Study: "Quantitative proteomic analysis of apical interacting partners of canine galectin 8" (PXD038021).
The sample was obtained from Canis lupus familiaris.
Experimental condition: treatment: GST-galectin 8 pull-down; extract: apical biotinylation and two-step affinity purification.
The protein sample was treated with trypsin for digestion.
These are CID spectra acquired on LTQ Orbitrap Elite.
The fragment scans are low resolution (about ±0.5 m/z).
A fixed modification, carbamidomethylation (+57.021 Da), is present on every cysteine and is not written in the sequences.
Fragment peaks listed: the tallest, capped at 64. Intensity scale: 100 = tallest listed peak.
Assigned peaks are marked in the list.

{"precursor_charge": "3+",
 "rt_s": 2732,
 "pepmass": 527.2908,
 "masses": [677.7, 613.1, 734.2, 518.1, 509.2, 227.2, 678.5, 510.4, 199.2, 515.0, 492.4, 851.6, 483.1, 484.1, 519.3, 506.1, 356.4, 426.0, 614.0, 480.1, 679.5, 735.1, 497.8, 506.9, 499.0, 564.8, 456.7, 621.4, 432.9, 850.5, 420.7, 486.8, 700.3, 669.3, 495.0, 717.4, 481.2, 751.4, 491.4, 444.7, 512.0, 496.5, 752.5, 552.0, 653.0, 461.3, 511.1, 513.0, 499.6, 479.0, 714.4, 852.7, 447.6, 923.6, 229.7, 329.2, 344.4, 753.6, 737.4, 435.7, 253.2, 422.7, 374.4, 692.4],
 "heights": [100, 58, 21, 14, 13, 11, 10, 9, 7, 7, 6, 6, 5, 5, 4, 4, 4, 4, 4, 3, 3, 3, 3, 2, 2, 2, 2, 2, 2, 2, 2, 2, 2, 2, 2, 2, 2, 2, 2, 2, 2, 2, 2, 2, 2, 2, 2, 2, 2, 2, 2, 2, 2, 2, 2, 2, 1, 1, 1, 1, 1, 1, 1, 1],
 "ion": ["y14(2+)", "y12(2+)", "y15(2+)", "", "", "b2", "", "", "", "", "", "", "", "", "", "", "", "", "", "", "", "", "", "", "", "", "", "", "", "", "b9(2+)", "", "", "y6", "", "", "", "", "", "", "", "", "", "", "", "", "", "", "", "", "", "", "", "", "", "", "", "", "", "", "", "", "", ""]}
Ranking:
1. ILAGSGDPEAVAAPRR: 90%
Modifications: none
Molecular formula: C67H114N22O22
Calculated monoisotopic mass: 1578.8478 Da
Explained intensity: 52%
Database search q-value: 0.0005
Observed mass: 1578.851 Da